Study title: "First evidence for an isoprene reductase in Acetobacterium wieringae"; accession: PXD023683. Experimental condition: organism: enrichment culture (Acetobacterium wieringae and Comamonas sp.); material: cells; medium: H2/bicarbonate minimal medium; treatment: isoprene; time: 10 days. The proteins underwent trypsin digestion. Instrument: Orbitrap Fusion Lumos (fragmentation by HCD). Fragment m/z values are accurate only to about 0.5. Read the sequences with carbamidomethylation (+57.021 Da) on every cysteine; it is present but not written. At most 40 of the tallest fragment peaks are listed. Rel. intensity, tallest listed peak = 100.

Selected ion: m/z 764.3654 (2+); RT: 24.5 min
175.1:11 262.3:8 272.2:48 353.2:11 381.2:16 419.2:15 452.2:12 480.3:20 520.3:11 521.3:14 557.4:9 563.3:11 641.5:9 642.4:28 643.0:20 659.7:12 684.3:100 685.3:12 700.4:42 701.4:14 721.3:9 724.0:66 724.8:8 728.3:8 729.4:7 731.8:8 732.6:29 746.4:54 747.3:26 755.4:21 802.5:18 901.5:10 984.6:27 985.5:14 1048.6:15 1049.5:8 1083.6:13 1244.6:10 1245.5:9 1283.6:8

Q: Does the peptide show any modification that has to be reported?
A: Yes. Modification list: oxidation on M6.

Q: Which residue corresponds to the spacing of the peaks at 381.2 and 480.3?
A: Gap: 99.1 | Match: valine (V) | Residue mass: 99.1

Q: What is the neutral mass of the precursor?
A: Neutral mass: 1526.716 Da; formula: (m/z − 1.00728) × 2.

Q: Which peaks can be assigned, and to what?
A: 175.1 (y_1 +R); 557.4 (y_5); 701.4 (y_7 +GS); 802.5 (y_8 +T); 901.5 (y_9 +V); 1048.6 (y_10 +M[Oxidation]); 643.0 (y_12 2+ +HV); 700.4 (y_13 2+ +D); 381.2 (b_4); 480.3 (b_5 +V); 563.3 (b_12 2+); 684.3 (y_7-NH3); 353.2 (a_4); 452.2 (a_5); 755.4 (parent-H2O 2+); 685.3 (y_7-NH3 isotope); 1049.5 (y_10 isotope)

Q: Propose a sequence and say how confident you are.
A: AGDHVM[Oxidation]VTGSPGEVR, almost certain, 99%